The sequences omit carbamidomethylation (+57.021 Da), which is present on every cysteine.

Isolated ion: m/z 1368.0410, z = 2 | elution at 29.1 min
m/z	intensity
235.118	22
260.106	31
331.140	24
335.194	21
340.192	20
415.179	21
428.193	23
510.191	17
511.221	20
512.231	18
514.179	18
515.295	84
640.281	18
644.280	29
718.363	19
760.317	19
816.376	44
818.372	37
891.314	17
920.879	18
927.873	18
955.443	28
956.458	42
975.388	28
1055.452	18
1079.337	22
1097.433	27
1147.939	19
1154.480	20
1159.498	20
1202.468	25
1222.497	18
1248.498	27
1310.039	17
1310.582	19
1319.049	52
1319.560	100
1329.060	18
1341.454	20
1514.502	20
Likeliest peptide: MQAIPEDAVHEDS[+79.9663]GDEDGEDPDKR
P(correct): 85%
Other possibilities: none found
Modifications: phosphorylation on S13
Formula: C106H164N31O50PS
Calculated mass: 2734.0702 Da
Precursor error: -1.0 ppm
Share of listed intensity explained: 42%
Order not shown by the fragments: M1-Q2, I4-V9, H10-E11, D12-D17, G18-D20, P21-R24
Fragment matches: 260.11 -> b2, 331.14 -> b3, 415.18 -> int. EDAV, 512.23 -> int. PEDAV, 515.30 -> y4, 816.38 -> y7, 955.44 -> b9, 1097.43 -> y20-H3PO4 2+, 1319.05 -> precursor-H3PO4 2+, 1319.56 -> b12-NH3, 1514.50 -> y13

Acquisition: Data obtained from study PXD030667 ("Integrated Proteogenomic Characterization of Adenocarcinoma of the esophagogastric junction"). Biological source: Homo sapiens. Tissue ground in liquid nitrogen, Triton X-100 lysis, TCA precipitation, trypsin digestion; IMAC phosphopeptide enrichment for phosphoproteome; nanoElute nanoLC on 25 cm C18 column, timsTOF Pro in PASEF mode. Protein digestion was performed with trypsin.